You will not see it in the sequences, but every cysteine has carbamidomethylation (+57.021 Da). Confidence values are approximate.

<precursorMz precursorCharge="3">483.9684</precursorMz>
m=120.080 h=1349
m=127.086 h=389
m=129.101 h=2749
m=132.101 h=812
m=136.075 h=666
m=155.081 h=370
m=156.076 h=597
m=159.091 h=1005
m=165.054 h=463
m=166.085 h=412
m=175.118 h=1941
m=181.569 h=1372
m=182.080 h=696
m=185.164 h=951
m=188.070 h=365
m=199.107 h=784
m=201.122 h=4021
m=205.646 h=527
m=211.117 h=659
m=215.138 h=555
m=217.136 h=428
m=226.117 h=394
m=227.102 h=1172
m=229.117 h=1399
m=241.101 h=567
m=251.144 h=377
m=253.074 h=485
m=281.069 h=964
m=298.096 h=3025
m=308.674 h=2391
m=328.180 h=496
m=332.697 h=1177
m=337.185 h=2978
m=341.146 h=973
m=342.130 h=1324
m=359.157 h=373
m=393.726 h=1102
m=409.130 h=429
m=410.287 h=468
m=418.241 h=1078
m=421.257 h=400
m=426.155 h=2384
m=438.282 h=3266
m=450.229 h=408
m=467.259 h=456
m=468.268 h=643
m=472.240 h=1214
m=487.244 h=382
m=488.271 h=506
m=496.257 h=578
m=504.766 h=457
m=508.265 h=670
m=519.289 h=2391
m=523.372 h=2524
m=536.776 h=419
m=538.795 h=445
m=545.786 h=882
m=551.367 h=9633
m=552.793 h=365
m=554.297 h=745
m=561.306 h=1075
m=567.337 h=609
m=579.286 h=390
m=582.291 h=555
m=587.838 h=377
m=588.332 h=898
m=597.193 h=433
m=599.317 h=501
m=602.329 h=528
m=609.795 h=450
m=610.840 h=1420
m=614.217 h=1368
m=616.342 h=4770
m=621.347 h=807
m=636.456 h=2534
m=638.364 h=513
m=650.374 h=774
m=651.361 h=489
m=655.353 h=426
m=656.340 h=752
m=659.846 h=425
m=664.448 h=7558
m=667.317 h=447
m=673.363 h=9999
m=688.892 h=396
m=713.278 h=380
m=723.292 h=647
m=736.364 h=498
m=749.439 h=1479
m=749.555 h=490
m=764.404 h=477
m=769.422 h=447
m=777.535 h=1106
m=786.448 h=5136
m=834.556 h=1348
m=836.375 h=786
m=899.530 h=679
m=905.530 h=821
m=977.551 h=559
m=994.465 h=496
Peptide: ARPIIILGPTKDR
P(correct): 99%
Modifications: none; Calculated mass: 1448.8827 Da; Share of listed intensity explained: 53%; Backbone bonds with an ion: 8 of 12; Cleavage: one end was not made by the enzyme
Assigned peaks: 127.086 is internal GP-CO | 155.081 is internal GP | 175.118 is y1 | 199.107 is internal PT | 211.117 is b2-NH3 | 251.144 is y4-H2O²⁺ | 308.674 is y5²⁺ | 328.180 is y6-H2O²⁺ | 337.185 is y6²⁺ | 393.726 is y7²⁺ | 410.287 is a4 | 418.241 is y3 | 421.257 is b4-NH3 | 438.282 is b4 | 519.289 is y4 | 523.372 is a5 | 551.367 is b5 | 599.317 is y5-NH3 | 616.342 is y5 | 636.456 is a6 | 655.353 is y6-H2O | 656.340 is y6-NH3 | 664.448 is b6 | 673.363 is y6 | 769.422 is y7-NH3 | 777.535 is b7 | 786.448 is y7 | 834.556 is b8 | 899.530 is y8

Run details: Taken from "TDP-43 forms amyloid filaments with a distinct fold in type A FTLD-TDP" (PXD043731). The sample under study is from Homo sapiens. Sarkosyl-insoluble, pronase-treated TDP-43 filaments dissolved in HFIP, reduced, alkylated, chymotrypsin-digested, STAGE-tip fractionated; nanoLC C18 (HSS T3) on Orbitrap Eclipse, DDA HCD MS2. Protein digestion was performed with chymotrypsin. Fragmentation was carried out by HCD, with Orbitrap Eclipse as the instrument.